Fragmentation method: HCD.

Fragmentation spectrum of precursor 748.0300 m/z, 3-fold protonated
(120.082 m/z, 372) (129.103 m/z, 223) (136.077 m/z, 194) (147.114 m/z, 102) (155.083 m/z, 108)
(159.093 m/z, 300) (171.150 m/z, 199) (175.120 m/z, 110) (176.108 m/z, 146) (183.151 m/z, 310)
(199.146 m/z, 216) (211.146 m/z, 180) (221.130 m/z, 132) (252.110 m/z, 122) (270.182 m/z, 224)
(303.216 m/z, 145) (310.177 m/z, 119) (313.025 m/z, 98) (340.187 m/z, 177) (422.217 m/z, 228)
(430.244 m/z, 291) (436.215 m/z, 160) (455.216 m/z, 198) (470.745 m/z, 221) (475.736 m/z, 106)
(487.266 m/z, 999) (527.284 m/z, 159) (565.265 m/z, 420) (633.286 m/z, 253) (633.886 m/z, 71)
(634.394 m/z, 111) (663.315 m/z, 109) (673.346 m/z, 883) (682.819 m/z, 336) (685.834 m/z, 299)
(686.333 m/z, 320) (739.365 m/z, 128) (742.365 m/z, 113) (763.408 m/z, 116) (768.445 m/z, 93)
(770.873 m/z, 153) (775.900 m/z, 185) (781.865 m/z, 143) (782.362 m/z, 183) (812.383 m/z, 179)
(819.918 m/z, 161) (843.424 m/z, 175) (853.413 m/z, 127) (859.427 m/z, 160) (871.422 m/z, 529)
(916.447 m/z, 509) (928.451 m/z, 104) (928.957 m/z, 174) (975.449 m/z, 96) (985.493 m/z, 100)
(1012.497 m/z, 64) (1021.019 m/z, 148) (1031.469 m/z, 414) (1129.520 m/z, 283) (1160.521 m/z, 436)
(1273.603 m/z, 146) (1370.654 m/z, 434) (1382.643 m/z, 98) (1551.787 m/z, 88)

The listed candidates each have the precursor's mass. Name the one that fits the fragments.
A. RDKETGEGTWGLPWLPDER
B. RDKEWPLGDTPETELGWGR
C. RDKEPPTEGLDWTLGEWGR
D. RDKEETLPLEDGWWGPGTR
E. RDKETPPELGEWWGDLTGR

D

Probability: 90%
Peak assignments: 159.093 = W immonium, 175.120 = y(1), 340.187 = PLE internal, 430.244 = y(4), 455.216 = PLED internal, 487.266 = y(5), 673.346 = y(6), 685.834 = y(12)++, 686.333 = y(12)++ isotope, 859.427 = y(7), 916.447 = y(8), 1031.469 = y(9), 1160.521 = y(10), 1273.603 = y(11), 1370.654 = y(12)